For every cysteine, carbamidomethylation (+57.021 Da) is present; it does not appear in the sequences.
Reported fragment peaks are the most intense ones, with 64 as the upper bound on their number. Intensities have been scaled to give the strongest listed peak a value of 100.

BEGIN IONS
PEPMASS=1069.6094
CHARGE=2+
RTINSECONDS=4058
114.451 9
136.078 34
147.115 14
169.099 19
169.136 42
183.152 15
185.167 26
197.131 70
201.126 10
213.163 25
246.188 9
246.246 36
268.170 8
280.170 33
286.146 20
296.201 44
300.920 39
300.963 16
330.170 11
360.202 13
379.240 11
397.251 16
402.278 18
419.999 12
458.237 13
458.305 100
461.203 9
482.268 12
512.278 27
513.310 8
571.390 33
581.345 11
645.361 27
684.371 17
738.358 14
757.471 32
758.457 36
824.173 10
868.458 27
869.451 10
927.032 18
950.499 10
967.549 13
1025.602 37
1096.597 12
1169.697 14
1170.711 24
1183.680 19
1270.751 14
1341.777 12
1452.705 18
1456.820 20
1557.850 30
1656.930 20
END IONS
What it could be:
#1 DGIPVVTDATGEIIWLPTLK - 99%
Formula: C99H160N22O30
Calculated monoisotopic mass: 2137.1671 Da
Mass error: +17.4 ppm
Explained intensity: 39%
Cleavages seen: 11 of 19
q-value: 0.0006
Interpreted peaks:
- y1, 147.115
- GIP internal, 268.170
- b3, 286.146
- PVV internal, 296.201
- PVVT internal, 397.251
- y4, 458.305
- b5, 482.268
- PVVTD internal, 512.278
- y5, 571.390
- b6, 581.345
- y6, 757.471
- b9, 868.458
- y17^2, 927.032
- y10, 1169.697
- y11, 1270.751
- y12, 1341.777
- y13, 1456.820
- y14, 1557.850
- y15, 1656.930

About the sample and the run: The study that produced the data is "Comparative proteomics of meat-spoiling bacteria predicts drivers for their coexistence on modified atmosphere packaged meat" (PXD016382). Experimental condition: material: bacterial cells; medium: meat simulation medium; time: exponential growth phase. Enzyme used for proteolysis: trypsin. How were the spectra acquired? On Q Exactive HF-X, using HCD.